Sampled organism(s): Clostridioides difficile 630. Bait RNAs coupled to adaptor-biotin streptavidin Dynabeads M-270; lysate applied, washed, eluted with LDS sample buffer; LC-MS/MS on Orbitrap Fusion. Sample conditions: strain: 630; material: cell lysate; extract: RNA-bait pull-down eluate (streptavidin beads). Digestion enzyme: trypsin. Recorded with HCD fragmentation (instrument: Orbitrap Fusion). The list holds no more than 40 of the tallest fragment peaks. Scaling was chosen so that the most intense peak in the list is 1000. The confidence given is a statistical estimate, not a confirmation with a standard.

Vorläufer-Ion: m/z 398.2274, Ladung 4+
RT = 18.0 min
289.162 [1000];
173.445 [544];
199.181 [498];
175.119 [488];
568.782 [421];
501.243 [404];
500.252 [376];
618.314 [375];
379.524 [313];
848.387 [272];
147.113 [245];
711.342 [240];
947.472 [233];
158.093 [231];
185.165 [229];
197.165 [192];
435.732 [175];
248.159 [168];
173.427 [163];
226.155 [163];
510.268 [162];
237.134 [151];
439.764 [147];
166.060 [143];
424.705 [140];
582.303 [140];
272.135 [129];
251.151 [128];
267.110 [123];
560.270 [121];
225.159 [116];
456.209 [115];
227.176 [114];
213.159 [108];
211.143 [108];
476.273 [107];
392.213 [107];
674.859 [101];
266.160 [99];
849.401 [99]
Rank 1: KLIVHENVRPDNR
Confidence: high
Competing matches: none
Chemical formula: C68H116N24O20
Calculated monoisotopic mass: 1588.8798 Da
Mass error: +0.5 ppm
Backbone bonds with an ion: 8 of 12
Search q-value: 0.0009
Source protein: Polyribonucleotide nucleotidyltransferase (pnp, Q18BI4)
Protein positions: 309-321
Species: Clostridioides difficile
Neutral mass: 1588.880 Da
Matched peaks: [(175.12, "y1 +R"), (289.16, "y2 +N"), (501.24, "y4 +PD"), (435.73, "y7^2 +NVR"), (500.25, "y8^2 +E"), (568.78, "y9^2 +H"), (379.52, "y9^3"), (618.31, "y10^2 +V"), (674.86, "y11^2 +I"), (158.09, "y1-NH3"), (272.14, "y2-NH3"), (560.27, "y9-NH3^2"), (225.16, "b2-NH3"), (185.17, "int IV-CO"), (199.18, "int LI-CO"), (213.16, "int IV"), (227.18, "int LI"), (237.13, "int VH"), (267.11, "int HE")]